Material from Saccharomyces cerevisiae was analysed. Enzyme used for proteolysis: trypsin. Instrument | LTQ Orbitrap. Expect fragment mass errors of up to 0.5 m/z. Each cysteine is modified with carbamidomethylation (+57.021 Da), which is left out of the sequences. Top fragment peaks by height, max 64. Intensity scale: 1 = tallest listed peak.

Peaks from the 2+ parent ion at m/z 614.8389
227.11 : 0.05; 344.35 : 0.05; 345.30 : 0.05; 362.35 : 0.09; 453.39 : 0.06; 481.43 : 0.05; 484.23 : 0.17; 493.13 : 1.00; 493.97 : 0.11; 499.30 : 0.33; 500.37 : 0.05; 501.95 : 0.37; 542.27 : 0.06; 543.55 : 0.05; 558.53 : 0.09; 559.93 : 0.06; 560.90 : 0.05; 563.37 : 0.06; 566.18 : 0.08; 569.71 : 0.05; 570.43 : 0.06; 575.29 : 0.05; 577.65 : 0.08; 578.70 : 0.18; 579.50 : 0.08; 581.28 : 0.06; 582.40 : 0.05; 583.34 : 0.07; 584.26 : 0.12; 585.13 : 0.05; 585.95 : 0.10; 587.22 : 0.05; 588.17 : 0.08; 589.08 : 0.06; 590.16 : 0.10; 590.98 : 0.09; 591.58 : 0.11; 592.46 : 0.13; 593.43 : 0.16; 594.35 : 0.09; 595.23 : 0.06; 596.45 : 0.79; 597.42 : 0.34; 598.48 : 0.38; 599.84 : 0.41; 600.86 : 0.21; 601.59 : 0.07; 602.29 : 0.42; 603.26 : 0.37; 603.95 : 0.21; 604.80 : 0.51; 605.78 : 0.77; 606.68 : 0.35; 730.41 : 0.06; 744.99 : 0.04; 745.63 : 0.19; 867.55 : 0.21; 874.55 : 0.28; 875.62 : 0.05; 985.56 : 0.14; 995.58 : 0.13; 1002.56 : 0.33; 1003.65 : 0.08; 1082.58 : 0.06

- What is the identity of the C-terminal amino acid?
  It is lysine (K).

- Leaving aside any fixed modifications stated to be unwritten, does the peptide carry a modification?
  No, nothing to report.

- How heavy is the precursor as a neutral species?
  Computed: 1227.663 Da. Method: (m/z − 1.00728) × 2.

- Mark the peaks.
  362.35 y3 +QSK, 499.30 y4 +H, 598.48 y5 +V, 745.63 y6 +F, 874.55 y7 +E, 1002.56 y8 +Q, 501.95 y8 2+, 558.53 y9 2+ +I, 227.11 b2 +LI, 484.23 b4 +QE, 730.41 b6 +FV, 867.55 b7 +H, 995.58 b8 +Q, 1082.58 b9 +S, 344.35 y3-H2O, 345.30 y3-NH3, 581.28 y5-NH3, 985.56 y8-NH3, 605.78 prec-H2O 2+, 500.37 y4 iso1, 875.62 y7 iso1, 1003.65 y8 iso1

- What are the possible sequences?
  - LIQEFVHQSK | very strong

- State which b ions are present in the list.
  b2, b4, b6, b7, b8 and b9.

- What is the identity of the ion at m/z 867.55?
  The peak at m/z 867.55 is b7: the first 7 residues (LIQEFVH), charge 1+.

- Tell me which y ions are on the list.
  y3, y4, y5, y6, y7, y8 and y9.

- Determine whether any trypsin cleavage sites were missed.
  No, none.